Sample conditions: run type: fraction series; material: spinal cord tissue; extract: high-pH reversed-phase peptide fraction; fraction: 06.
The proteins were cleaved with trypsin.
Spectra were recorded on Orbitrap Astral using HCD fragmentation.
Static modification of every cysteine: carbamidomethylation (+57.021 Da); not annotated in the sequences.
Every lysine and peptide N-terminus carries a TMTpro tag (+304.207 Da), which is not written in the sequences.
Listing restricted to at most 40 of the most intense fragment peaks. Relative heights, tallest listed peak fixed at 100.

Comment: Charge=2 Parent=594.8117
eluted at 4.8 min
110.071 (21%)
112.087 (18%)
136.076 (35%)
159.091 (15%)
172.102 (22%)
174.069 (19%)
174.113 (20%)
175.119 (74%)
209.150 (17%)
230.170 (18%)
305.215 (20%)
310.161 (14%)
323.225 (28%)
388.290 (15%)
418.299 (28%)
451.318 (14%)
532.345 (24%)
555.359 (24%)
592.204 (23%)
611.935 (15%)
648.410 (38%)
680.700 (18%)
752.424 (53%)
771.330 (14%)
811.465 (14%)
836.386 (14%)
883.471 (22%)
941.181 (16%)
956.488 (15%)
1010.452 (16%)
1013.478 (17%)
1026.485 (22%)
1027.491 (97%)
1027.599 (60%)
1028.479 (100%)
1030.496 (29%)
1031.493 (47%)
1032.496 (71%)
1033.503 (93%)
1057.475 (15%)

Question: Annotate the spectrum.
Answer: 175.12 -> y(1)+, 771.33 -> y(7)+, 418.30 -> b(1)+, 532.35 -> b(3)+, 752.42 -> b(5)+, 883.47 -> b(6)+, 112.09 -> imm. R-NH3, 136.08 -> imm. Y, 305.22 -> whole tag

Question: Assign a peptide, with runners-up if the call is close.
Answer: LGGYGMMR
Confidence: 0.98

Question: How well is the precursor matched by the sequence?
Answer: The mass error is -2.3 ppm, as the calculated m/z is 594.8131.

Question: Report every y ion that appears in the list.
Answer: y1 and y7.

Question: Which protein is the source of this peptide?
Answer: NADH-ubiquinone oxidoreductase chain 4 (MT-ND4, P03905), residues 238 to 245.

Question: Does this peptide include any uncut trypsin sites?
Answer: None were missed.